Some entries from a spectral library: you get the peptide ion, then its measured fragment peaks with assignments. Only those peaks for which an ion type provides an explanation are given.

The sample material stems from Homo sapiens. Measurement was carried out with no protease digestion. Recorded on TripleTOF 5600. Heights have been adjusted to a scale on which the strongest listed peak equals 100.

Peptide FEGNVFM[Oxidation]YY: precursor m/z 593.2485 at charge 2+
```text
136.077 100.0 Y immonium
182.080 50.0 y1
249.121 40.7 a2
345.143 37.8 y2
277.115 28.6 b2
694.320 19.5 b6
547.253 19.1 b5
841.349 14.6 b7
492.178 10.2 y3
1004.400 7.6 b8
777.354 6.7 b7-64
677.291 6.6 b6-17
```
Confidence: firm, 99%

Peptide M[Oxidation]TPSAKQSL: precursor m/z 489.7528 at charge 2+
```text
730.408 100.0 y7
978.501 66.1 p
221.097 26.7 a2
249.092 25.3 b2
365.710 14.4 y7(2+)
384.227 13.5 PSAK internal
512.282 11.1 PSAKQ internal
415.205 8.0 b8-18(2+)
633.352 8.0 y6
185.091 5.8 b2-64
219.134 4.9 y2
407.227 4.6 y8-18(2+)
712.389 4.2 y7-18
238.120 4.0 PSA-18 internal
256.129 3.5 PSA internal
287.175 2.1 SAK internal
132.103 1.8 y1
829.385 1.5 b8-18
760.360 1.4 b7
616.337 1.3 y6-17
546.327 1.3 y5
504.219 1.2 b5
```
Confidence: firm, 99%

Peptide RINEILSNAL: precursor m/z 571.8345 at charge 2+
```text
626.363 100.0 b5
1011.550 76.3 b9
513.280 74.1 b4
739.448 70.2 b6
940.523 66.9 b8
808.463 40.8 b7-18
711.452 32.2 a6
86.098 30.0 L/I immonium
826.486 26.5 b7
485.282 17.2 a4
203.138 15.8 y2
202.081 15.1 SN internal
598.365 14.1 a5
273.118 10.2 SNA internal
922.503 10.0 b8-18
496.249 8.9 b4-17
132.102 6.3 y1
798.485 5.3 a7
993.547 5.1 b9-18
608.350 5.0 b5-18
912.533 4.9 a8
367.210 4.6 b3-17
384.238 4.5 b3
315.169 4.4 LSN internal
500.269 3.8 y5-17
386.206 3.8 y4-18
923.481 3.6 b8-17
722.429 3.2 b6-17
609.327 3.1 b5-17
994.525 2.7 b9-17
270.192 2.6 b2
387.189 2.5 y4-17
297.154 2.4 LSN-18 internal
```
Confidence: firm, 99%

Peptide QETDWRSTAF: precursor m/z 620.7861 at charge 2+
```text
767.384 100.0 y6
166.086 78.1 y1
983.458 49.5 y8
1057.466 45.5 b9-18
237.124 36.3 y2
882.418 31.1 y7
987.422 25.4 b8-17
1240.557 23.5 p
120.081 21.6 F immonium
799.344 20.8 b6-17
159.089 20.1 W immonium
230.118 18.7 a2
456.172 15.7 b4-18
581.309 13.4 y5
1112.487 13.4 y9
```
Confidence: firm, 99%